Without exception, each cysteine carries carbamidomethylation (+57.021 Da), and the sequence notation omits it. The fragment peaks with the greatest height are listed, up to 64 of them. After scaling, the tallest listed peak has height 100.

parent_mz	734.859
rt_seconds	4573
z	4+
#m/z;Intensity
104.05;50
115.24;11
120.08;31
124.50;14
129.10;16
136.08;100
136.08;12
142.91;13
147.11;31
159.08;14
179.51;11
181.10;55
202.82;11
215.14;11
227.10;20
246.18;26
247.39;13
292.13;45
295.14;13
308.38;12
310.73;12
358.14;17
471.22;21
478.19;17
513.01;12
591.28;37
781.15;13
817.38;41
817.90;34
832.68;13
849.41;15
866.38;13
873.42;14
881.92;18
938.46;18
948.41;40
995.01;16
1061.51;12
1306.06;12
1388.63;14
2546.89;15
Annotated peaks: 147.11 y(1) +K, 246.18 y(2) +V, 881.92 y(15)^2, 938.46 y(16)^2 +L, 995.01 y(17)^2 +L, 292.13 b(2) +YQ, 478.19 b(4) +AD, 591.28 b(5) +I, 948.41 b(8) +PEM, 1061.51 b(9) +L, 129.10 y(1)-H2O, 873.42 y(15)-NH3^2, 227.10 internal PE, 358.14 internal PEM, 471.22 internal IPEM, 104.05 immonium M, 136.08 immonium Y
Leading candidate: YQADIPEMLLEGESDEREQSKLEVK
Estimated confidence: very likely
Formula: C125H202N32O47S; Calculated monoisotopic mass: 2935.4121 Da; Protein: Metastasis-associated protein MTA3 (MTA3, Q9BTC8); Location: 156-180; Protein's organism: Homo sapiens; Stretches of unproven order: Y1-Q2, A3-D4, P6-M8, E11-E23

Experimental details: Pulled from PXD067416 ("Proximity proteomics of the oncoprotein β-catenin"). Taxonomy: Homo sapiens. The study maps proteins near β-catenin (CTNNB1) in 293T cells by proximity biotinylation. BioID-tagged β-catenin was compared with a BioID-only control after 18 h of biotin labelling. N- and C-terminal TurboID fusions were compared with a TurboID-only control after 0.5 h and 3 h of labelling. Conditions of this sample: strain: HEK293T; material: cells, streptavidin pull-down of biotinylated proteins; treatment: biotin; dose: 500 µM biotin; time: 0.5 h biotin labelling; medium: DMEM with 10% fetal bovine serum. Digest: trypsin. Spectra from LTQ Orbitrap Velos, fragmentation method HCD.